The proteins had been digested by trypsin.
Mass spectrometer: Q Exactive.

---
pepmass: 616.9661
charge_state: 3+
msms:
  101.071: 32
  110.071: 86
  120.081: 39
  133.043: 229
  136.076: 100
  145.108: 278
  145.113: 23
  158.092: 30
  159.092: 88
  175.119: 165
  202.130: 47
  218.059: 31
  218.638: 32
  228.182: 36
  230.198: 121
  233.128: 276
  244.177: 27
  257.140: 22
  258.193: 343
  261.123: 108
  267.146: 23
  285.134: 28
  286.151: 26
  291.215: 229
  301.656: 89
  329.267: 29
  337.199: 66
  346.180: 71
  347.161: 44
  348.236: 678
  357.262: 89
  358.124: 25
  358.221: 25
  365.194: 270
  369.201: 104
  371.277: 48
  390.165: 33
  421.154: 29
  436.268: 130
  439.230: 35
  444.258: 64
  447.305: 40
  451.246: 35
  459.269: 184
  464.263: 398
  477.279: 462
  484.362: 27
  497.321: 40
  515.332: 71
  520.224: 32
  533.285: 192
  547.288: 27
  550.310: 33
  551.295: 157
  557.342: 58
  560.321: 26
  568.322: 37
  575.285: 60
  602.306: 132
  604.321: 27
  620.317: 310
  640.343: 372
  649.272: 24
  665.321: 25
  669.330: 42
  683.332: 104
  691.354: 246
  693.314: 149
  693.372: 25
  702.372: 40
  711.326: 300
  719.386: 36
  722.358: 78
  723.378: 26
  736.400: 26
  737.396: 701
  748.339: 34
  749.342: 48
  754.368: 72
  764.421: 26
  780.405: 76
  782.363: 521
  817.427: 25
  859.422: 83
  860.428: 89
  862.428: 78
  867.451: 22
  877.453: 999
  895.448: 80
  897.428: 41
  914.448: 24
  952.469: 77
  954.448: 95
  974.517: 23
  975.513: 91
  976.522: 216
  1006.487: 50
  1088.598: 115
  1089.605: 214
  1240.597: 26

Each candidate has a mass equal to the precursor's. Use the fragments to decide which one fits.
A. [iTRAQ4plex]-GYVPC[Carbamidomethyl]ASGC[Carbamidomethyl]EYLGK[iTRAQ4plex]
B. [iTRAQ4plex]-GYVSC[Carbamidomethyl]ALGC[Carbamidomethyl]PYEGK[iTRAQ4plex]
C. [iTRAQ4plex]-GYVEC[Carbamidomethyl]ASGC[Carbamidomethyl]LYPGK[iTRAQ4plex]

It is B, [iTRAQ4plex]-GYVSC[Carbamidomethyl]ALGC[Carbamidomethyl]PYEGK[iTRAQ4plex]. Matches among the b and y ions: 6 for A, 17 for B and 6 for C.

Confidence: high
Labelled peaks: 133.043 = immonium C(cam) | 136.076 = immonium Y | 145.108 = intact tag | 202.130 = b1 | 218.059 = GC[Carbamidomethyl] internal | 233.128 = PY-CO internal | 261.123 = PY internal | 291.215 = y1 | 337.199 = a2 | 348.236 = y2 | 365.194 = b2 | 369.201 = y5^2 | 390.165 = PYE internal | 421.154 = C[Carbamidomethyl]PY internal | 436.268 = a3 | 459.269 = y3-H2O | 464.263 = b3 | 477.279 = y3 | 533.285 = b4-H2O | 551.295 = b4 | 640.343 = y4 | 683.332 = a5 | 693.314 = y11^2 | 711.326 = b5 | 719.386 = y5-H2O | 737.396 = y5 | 754.368 = a6 | 782.363 = b6 | 867.451 = a7 | 895.448 = b7 | 897.428 = y6 | 952.469 = b8 | 954.448 = y7